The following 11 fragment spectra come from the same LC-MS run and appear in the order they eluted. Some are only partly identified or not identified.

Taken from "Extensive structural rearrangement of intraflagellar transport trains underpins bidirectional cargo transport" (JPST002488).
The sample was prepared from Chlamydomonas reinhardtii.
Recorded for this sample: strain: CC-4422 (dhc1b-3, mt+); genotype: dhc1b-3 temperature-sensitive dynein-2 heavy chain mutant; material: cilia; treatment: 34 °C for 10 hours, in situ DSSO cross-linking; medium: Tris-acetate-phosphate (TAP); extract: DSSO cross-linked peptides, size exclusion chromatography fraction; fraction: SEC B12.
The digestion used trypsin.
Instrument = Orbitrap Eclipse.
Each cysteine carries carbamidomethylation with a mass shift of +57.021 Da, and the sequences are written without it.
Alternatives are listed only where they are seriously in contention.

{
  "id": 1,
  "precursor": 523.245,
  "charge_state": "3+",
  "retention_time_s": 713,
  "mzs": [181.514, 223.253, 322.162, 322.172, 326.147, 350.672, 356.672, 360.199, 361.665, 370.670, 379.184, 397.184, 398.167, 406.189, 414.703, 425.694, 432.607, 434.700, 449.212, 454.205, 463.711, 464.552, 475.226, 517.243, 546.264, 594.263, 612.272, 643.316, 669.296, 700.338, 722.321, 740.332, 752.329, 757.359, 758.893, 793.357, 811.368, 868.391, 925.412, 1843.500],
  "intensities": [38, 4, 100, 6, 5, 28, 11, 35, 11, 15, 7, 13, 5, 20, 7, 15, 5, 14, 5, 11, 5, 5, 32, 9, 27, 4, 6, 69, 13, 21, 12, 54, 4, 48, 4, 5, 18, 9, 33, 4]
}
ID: TGSHGTAGAAGGPADGGAR
Match probability: 0.99
Chemical formula: C61H98N24O25 | Monoisotopic mass: 1566.7135 Da | Backbone bonds with an ion: 9 of 18 | Taxon: Chlamydomonas reinhardtii
Ion assignments: 360.199 [y4], 475.226 [y5], 546.264 [y6], 643.316 [y7], 322.162 [y7(2+)], 700.338 [y8], 350.672 [y8(2+)], 757.359 [y9], 379.184 [y9(2+)], 414.703 [y10(2+)], 612.272 [b7], 669.296 [b8], 740.332 [b9], 370.670 [b9(2+)], 811.368 [b10], 406.189 [b10(2+)], 868.391 [b11], 434.700 [b11(2+)], 925.412 [b12], 594.263 [b7-18], 326.147 [b8-18(2+)], 722.321 [b9-18], 361.665 [b9-18(2+)], 793.357 [b10-18], 397.184 [b10-18(2+)], 425.694 [b11-18(2+)], 454.205 [b12-18(2+)], 517.243 [precursor-18(3+)], 398.167 [internal PADGG]

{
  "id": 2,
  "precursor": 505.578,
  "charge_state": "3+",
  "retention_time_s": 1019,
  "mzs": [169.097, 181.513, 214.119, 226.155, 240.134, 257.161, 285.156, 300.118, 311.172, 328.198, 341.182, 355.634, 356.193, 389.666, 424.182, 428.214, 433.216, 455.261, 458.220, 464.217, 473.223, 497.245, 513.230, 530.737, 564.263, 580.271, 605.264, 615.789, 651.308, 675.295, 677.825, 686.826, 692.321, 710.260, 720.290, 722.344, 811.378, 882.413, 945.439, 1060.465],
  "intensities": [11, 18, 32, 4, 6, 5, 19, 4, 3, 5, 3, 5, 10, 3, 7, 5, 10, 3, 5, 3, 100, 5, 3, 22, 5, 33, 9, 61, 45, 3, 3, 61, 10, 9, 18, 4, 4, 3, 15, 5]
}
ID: AAAAAVDPKDGDGGSGR
Match probability: 0.99
Chemical formula: C60H99N21O25 | Monoisotopic mass: 1513.7121 Da | Backbone bonds with an ion: 10 of 16 | Taxon: Chlamydomonas reinhardtii
Ion assignments: 433.216 [y5], 605.264 [y7], 720.290 [y8], 945.439 [y10], 473.223 [y10(2+)], 1060.465 [y11], 530.737 [y11(2+)], 580.271 [y12(2+)], 615.789 [y13(2+)], 651.308 [y14(2+)], 686.826 [y15(2+)], 458.220 [y15(3+)], 722.344 [y16(2+)], 214.119 [b3], 285.156 [b4], 356.193 [b5], 455.261 [b6], 464.217 [y10-18(2+)], 677.825 [y15-18(2+)], 257.161 [a4], 328.198 [a5], 226.155 [internal PK], 341.182 [internal DPK], 513.230 [internal PKDGD]

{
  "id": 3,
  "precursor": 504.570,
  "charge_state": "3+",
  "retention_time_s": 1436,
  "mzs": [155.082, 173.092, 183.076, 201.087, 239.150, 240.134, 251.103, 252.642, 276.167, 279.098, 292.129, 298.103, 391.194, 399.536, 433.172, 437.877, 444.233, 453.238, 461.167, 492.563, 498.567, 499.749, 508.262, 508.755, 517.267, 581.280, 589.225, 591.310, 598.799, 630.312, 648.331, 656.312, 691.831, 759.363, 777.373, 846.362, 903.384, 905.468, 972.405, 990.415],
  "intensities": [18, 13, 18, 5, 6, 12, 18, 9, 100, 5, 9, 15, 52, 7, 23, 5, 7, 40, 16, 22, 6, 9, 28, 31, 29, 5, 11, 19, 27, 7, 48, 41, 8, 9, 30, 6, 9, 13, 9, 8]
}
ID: EADYQKEGSLDTR
Match probability: 0.99
Chemical formula: C62H98N18O26 | Monoisotopic mass: 1510.6900 Da | Backbone bonds with an ion: 11 of 12 | Taxon: Chlamydomonas reinhardtii
Ion assignments: 276.167 [y2], 391.194 [y3], 252.642 [y4(2+)], 591.310 [y5], 648.331 [y6], 777.373 [y7], 905.468 [y8], 453.238 [y8(2+)], 517.267 [y9(2+)], 598.799 [y10(2+)], 399.536 [y10(3+)], 656.312 [y11(2+)], 437.877 [y11(3+)], 691.831 [y12(2+)], 201.087 [b2], 759.363 [y7-18], 444.233 [y8-18(2+)], 508.262 [y9-18(2+)], 508.755 [y9-17(2+)], 183.076 [b2-18], 298.103 [b3-18], 461.167 [b4-18], 589.225 [b5-18], 846.362 [b7-18], 903.384 [b8-18], 990.415 [b9-18], 173.092 [a2], 498.567 [precursor-18(3+)], 251.103 [internal DY-28], 279.098 [internal DY], 292.129 [internal YQ]

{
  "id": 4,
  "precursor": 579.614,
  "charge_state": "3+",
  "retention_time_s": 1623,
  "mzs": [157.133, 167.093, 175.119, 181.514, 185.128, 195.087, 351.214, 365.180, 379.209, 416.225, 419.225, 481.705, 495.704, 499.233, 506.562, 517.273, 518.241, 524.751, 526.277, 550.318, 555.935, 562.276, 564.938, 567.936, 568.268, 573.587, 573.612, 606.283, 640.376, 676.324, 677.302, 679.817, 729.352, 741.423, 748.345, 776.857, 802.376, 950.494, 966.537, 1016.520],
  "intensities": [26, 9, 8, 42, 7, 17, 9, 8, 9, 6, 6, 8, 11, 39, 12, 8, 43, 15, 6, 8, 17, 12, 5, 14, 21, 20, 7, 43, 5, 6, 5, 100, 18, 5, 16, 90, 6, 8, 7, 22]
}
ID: ALGHFYTNRDGAVCR
Match probability: 0.99
Chemical formula: C74H113N25O22S | Monoisotopic mass: 1735.8213 Da | Backbone bonds with an ion: 9 of 14 | Taxon: Chlamydomonas reinhardtii
Ion assignments: 175.119 [y1], 562.276 [y5], 677.302 [y6], 524.751 [y9(2+)], 606.283 [y10(2+)], 679.817 [y11(2+)], 748.345 [y12(2+)], 499.233 [y12(3+)], 776.857 [y13(2+)], 518.241 [y13(3+)], 555.935 [y14(3+)], 185.128 [b2], 379.209 [b4], 526.277 [b5], 157.133 [a2], 351.214 [a4], 573.612 [precursor-18(3+)], 167.093 [internal GH-28], 195.087 [internal GH]

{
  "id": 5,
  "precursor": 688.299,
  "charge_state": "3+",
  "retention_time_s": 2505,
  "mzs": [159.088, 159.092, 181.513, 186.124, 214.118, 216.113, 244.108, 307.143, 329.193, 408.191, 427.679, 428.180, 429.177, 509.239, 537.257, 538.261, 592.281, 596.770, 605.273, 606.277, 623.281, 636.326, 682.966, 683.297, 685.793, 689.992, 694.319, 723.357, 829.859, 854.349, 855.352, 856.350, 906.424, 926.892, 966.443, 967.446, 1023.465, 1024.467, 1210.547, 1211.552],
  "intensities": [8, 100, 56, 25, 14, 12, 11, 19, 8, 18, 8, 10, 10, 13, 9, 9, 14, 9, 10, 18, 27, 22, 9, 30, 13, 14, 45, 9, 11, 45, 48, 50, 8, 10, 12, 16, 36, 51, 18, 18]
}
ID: NVWHVSGGEGWCANTTCK
Match probability: 0.99
Chemical formula: C87H127N27O28S2 | Monoisotopic mass: 2061.8785 Da | Backbone bonds with an ion: 12 of 17 | Taxon: Chlamydomonas reinhardtii
Ion assignments: 307.143 [y2], 408.191 [y3], 509.239 [y4], 623.281 [y5], 694.319 [y6], 854.349 [y7], 427.679 [y7(2+)], 214.118 [b2], 537.257 [b4], 636.326 [b5], 723.357 [b6], 966.443 [b9], 1023.465 [b10], 605.273 [b11(2+)], 186.124 [a2], 216.113 [internal GW-28], 244.108 [internal GW], 159.092 [imm W], 855.352 [y7+i], 856.350 [y7+2i]

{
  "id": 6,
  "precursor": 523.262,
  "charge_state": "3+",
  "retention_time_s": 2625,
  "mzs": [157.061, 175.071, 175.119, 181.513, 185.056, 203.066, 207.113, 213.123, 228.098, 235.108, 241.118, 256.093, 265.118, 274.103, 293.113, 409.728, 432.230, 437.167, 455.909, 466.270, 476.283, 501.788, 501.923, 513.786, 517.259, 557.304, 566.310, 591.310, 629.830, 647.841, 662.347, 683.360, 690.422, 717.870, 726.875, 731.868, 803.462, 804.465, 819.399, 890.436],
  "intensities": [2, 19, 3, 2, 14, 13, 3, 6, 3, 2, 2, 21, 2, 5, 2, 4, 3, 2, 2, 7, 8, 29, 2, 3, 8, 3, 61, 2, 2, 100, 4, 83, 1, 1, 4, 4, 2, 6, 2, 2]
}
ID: DSAYEALRADSITR
Match probability: 0.99
Chemical formula: C65H106N20O25 | Monoisotopic mass: 1566.7638 Da | Backbone bonds with an ion: 11 of 13 | Taxon: Chlamydomonas reinhardtii
Ion assignments: 175.119 [y1], 476.283 [y4], 591.310 [y5], 662.347 [y6], 409.728 [y7(2+)], 466.270 [y8(2+)], 501.788 [y9(2+)], 566.310 [y10(2+)], 647.841 [y11(2+)], 432.230 [y11(3+)], 683.360 [y12(2+)], 455.909 [y12(3+)], 726.875 [y13(2+)], 203.066 [b2], 274.103 [b3], 437.167 [b4], 557.304 [y10-18(2+)], 717.870 [y13-18(2+)], 185.056 [b2-18], 256.093 [b3-18], 175.071 [a2], 517.259 [precursor-18(3+)], 207.113 [internal AY-28], 235.108 [internal AY], 265.118 [internal YE-28], 293.113 [internal YE]

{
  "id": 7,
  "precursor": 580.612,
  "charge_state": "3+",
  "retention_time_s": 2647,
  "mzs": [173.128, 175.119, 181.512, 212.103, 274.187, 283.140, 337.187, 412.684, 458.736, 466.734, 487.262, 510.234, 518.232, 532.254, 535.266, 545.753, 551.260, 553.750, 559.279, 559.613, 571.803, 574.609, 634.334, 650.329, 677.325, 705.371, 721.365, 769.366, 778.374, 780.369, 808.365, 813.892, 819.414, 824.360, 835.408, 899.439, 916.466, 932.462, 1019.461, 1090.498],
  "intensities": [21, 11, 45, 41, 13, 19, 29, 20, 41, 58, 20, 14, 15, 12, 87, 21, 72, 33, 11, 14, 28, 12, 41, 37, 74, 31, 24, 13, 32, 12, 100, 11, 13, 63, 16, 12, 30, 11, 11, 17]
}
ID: YRDIEMPNAVTM(+15.99)QR
Match probability: 0.70
Not ruled out: YRDIEM(+15.99)PNAVTMQR 0.25
The peaks do not settle the modification site.
Taxon: Chlamydomonas reinhardtii
Ion assignments for the leading candidate: 175.119 [y1], 551.260 [y4], 650.329 [y5], 721.365 [y6], 835.408 [y7], 932.462 [y8], 466.734 [y8(2+)], 532.254 [y9(2+)], 677.325 [b5], 808.365 [b6], 1019.461 [b8], 510.234 [b8(2+)], 1090.498 [b9], 545.753 [b9(2+)], 487.262 [y4-64], 780.369 [y13-17(2+)], 559.279 [precursor-64(3+)], 574.609 [precursor-18(3+)], 212.103 [internal PN], 283.140 [internal PNA], 559.613 [precursor-64(3+)+i]

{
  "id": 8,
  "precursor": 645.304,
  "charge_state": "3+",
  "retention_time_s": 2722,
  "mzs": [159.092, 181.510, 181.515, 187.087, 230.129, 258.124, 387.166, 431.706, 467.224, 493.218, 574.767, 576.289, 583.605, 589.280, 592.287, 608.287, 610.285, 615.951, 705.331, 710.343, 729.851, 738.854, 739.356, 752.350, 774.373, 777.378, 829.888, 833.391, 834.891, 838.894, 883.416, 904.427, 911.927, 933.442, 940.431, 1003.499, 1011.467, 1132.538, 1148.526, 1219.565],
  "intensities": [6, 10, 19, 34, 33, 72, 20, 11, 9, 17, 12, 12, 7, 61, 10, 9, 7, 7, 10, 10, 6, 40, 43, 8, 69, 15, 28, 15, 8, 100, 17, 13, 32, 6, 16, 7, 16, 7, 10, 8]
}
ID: AWEAGTVAHASNFVSACR
Match probability: 0.99
Chemical formula: C83H124N26O26S | Monoisotopic mass: 1932.8901 Da | Backbone bonds with an ion: 11 of 17 | Taxon: Chlamydomonas reinhardtii
Ion assignments: 493.218 [y4], 592.287 [y5], 739.356 [y6], 940.431 [y8], 1011.467 [y9], 1148.526 [y10], 574.767 [y10(2+)], 1219.565 [y11], 610.285 [y11(2+)], 710.343 [y13(2+)], 738.854 [y14(2+)], 774.373 [y15(2+)], 838.894 [y16(2+)], 258.124 [b2], 387.166 [b3], 729.851 [y14-18(2+)], 829.888 [y16-18(2+)], 230.129 [a2], 159.092 [imm W]
Probably co-isolated: LGPDGGGHIEVAQEWQSR (3+), giving 576.289 [y4], 705.331 [y5], 833.391 [y6], 904.427 [y7], 933.442 [b10], 1003.499 [y8], 1132.538 [y9]

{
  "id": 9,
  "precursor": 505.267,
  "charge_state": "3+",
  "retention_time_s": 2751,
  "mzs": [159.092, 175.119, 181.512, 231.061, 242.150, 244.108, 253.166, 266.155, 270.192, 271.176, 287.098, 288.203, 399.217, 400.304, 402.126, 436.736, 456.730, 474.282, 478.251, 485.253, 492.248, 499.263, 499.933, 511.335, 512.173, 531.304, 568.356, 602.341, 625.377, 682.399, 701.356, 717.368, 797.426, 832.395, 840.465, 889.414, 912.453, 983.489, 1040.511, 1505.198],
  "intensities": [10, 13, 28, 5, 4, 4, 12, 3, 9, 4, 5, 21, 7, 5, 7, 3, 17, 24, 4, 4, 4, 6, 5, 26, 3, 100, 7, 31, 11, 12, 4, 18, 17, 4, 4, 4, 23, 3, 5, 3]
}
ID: LRLQGGGDDAGWLR
Match probability: 0.99
Chemical formula: C65H104N22O20 | Monoisotopic mass: 1512.7797 Da | Backbone bonds with an ion: 11 of 13 | Taxon: Chlamydomonas reinhardtii
Ion assignments: 175.119 [y1], 288.203 [y2], 474.282 [y3], 531.304 [y4], 266.155 [y4(2+)], 602.341 [y5], 717.368 [y6], 832.395 [y7], 889.414 [y8], 270.192 [b2], 511.335 [b4], 568.356 [b5], 625.377 [b6], 682.399 [b7], 797.426 [b8], 399.217 [b8(2+)], 912.453 [b9], 456.730 [b9(2+)], 983.489 [b10], 492.248 [b10(2+)], 1040.511 [b11], 271.176 [y2-17], 253.166 [b2-17], 499.263 [precursor-18(3+)], 231.061 [internal DD], 242.150 [internal LQ], 244.108 [internal GW], 287.098 [internal GGGD], 159.092 [imm W]

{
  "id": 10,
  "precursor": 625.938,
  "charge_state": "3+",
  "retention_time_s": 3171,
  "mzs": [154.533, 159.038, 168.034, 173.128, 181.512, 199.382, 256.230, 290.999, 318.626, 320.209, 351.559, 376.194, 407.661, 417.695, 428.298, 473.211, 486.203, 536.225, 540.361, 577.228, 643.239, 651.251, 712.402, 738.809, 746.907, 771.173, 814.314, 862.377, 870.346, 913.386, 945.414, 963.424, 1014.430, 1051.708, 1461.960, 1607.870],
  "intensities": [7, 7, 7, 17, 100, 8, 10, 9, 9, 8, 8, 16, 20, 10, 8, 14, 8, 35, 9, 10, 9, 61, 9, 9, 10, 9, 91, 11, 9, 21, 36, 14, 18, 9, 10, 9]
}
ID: SDMKDWVTVYDCGSGR
Match probability: 0.90
Chemical formula: C78H118N22O28S2 | Monoisotopic mass: 1874.7927 Da | Backbone bonds with an ion: 7 of 15 | Taxon: Chlamydomonas reinhardtii
Ion assignments: 376.194 [y4], 536.225 [y5], 651.251 [y6], 814.314 [y7], 407.661 [y7(2+)], 913.386 [y8], 1014.430 [y9], 577.228 [b5], 862.377 [b7], 963.424 [b8], 945.414 [b8-18], 473.211 [b8-18(2+)]

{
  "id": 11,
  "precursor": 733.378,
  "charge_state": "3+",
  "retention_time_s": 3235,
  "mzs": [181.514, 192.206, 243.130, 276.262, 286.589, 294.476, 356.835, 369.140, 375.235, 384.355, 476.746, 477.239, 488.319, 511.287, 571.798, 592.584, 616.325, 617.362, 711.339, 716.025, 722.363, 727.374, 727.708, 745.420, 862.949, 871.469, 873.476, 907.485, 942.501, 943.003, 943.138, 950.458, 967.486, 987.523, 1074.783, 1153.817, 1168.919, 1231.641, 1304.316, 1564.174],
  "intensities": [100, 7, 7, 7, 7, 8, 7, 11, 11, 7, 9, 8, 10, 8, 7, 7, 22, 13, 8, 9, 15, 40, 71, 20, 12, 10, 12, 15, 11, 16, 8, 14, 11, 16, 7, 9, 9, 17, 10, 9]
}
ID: QGEAAGPKLDPFNQQEILSR
Match probability: 0.90
Chemical formula: C95H152N28O32 | Monoisotopic mass: 2197.1127 Da | Backbone bonds with an ion: 9 of 19 | Taxon: Chlamydomonas reinhardtii
Ion assignments: 375.235 [y3], 488.319 [y4], 617.362 [y5], 745.420 [y6], 873.476 [y7], 987.523 [y8], 1231.641 [y10], 616.325 [y10(2+)], 871.469 [y15(2+)], 942.501 [y17(2+)], 967.486 [b10], 862.949 [y15-17(2+)], 369.140 [b4-17], 950.458 [b10-17], 727.374 [precursor-18(3+)], 727.708 [precursor-17(3+)], 943.003 [y17(2+)+i]